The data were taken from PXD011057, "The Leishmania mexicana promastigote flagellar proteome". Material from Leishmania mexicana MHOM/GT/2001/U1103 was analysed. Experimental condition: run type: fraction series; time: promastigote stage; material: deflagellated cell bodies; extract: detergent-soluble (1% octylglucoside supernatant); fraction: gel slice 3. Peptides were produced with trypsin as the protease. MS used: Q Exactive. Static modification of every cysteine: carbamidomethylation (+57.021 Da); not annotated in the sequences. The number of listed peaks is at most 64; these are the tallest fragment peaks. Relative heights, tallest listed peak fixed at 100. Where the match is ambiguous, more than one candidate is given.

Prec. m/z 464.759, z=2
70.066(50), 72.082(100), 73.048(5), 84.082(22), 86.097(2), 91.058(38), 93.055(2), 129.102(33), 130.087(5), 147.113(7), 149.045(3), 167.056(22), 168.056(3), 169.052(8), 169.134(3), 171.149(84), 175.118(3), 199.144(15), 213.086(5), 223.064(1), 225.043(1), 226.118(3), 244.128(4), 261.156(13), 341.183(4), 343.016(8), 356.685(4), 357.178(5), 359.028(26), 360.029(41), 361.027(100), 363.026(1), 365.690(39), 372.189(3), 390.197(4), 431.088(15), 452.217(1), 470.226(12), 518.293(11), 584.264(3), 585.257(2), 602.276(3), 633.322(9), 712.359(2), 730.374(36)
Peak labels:
- 147.11: y1+ +K
- 261.16: y2+ +N
- 390.20: y3+ +E
- 518.29: y4+ +K
- 633.32: y5+ +D
- 730.37: y6+ +P
- 365.69: y6++
- 199.14: b2+ +VV
- 129.10: y1-H2O+
- 130.09: y1-NH3+
- 244.13: y2-NH3+
- 372.19: y3-H2O+
- 712.36: y6-H2O+
- 356.69: y6-H2O++
- 357.18: y6-NH3++
- 171.15: a2+
- 213.09: PD internal
- 341.18: PDK internal
- 470.23: PDKE internal
- 584.26: PDKEN internal
- 70.07: imm. P
- 72.08: imm. V
- 84.08: imm. K-NH3
Match: VVPDKENK
Probability correct: 99%
Chemical formula: C40H69N11O14
Calculated mass: 927.5025 Da
Matched intensity: 62%
Cleavages seen: 6 of 7
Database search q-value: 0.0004
Protein match: Heat shock protein 83-1 (LMXM_32_0312, E9B3L2)
Residues: 65-72
Protein's organism: Leishmania mexicana
Order not shown by the fragments: none